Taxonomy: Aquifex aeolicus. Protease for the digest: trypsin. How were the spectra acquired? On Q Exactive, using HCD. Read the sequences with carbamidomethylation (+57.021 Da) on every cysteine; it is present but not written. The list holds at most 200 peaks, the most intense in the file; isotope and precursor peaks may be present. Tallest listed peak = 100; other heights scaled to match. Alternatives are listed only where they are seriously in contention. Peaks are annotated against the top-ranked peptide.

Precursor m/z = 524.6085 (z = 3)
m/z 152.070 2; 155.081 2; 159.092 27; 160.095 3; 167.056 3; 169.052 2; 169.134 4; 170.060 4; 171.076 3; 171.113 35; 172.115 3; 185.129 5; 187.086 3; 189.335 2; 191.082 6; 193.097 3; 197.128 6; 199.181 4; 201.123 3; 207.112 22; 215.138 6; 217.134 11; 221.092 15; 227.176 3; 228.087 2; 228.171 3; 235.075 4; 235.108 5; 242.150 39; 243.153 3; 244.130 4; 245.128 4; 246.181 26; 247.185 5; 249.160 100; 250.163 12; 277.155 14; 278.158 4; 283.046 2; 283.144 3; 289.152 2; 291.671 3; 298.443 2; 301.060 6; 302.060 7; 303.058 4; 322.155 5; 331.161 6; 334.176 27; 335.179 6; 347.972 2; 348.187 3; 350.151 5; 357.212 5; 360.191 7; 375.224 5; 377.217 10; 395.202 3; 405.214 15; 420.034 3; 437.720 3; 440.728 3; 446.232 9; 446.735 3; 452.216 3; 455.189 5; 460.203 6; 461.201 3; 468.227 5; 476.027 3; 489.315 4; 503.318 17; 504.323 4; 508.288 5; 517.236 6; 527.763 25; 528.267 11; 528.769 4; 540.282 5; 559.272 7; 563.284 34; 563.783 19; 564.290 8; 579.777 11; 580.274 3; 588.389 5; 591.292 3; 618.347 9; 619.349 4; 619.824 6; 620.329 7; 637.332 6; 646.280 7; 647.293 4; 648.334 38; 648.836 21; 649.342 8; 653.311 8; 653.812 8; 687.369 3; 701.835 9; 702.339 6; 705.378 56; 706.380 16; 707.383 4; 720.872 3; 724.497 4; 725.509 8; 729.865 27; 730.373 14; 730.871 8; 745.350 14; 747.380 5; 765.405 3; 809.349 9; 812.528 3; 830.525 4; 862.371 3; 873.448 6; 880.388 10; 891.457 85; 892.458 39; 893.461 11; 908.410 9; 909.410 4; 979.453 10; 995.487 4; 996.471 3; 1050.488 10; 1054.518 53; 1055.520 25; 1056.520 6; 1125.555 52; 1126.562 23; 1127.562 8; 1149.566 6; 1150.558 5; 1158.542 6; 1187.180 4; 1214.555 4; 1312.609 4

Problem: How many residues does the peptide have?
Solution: Peptide length = 13 residues.

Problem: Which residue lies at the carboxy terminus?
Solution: K, that is, lysine.

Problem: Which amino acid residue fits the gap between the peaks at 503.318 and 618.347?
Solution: Peak-to-peak difference 115.029; matches aspartate (D), residue mass 115.027.

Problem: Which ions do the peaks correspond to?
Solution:
| m/z | ion |
|---|---|
| 246.181 | y2 |
| 375.224 | y3 |
| 503.318 | y4 |
| 618.347 | y5 |
| 705.378 | y6 |
| 891.457 | y7 |
| 446.232 | y7^2 |
| 1054.518 | y8 |
| 527.763 | y8^2 |
| 1125.555 | y9 |
| 563.284 | y9^2 |
| 619.824 | y10^2 |
| 648.334 | y11^2 |
| 729.865 | y12^2 |
| 277.155 | b2 |
| 334.176 | b3 |
| 228.171 | y2-H2O |
| 357.212 | y3-H2O |
| 687.369 | y6-H2O |
| 873.448 | y7-H2O |
| 437.720 | y7-NH3^2 |
| 249.160 | a2 |
| 171.113 | int GI |
| 185.129 | int IA |
| 193.097 | int YG-CO |
| 207.112 | int AY-CO |
| 221.092 | int YG |
| 235.108 | int AY |
| 242.150 | int GIA |
| 244.130 | int DK |
| 322.155 | int YW-CO |
| 331.161 | int SDK |
| 350.151 | int YW |
| 405.214 | int YGIA |
| 460.203 | int SDKE |
| 517.236 | int WSDK |
| 159.092 | Imm-W |
| 160.095 | Imm-W+i |
| 172.115 | int GI+i |
| 243.153 | int GIA+i |
| 247.185 | y2+i |
| 250.163 | a2+i |
| 278.158 | b2+i |
| 335.179 | b3+i |
| 446.735 | y7^2+i |
| 504.323 | y4+i |
| 528.267 | y8^2+i |
| 528.769 | y8^2+2i |
| 563.783 | y9^2+i |
| 564.290 | y9^2+2i |
| 619.349 | y5+i |
| 620.329 | y10^2+i |
| 648.836 | y11^2+i |
| 649.342 | y11^2+2i |
| 706.380 | y6+i |
| 707.383 | y6+2i |
| 730.373 | y12^2+i |
| 730.871 | y12^2+2i |
| 892.458 | y7+i |
| 893.461 | y7+2i |
| 1055.520 | y8+i |
| 1056.520 | y8+2i |
| 1126.562 | y9+i |
| 1127.562 | y9+2i |

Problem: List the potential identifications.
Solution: IYGIAYWSDKEVK, probability 99%

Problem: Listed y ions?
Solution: y2, y3, y4, y5, y6, y7, y8, y9, y10, y11 and y12.

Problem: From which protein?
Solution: Threonine--tRNA ligase (thrS, O67583), residues 218 to 230.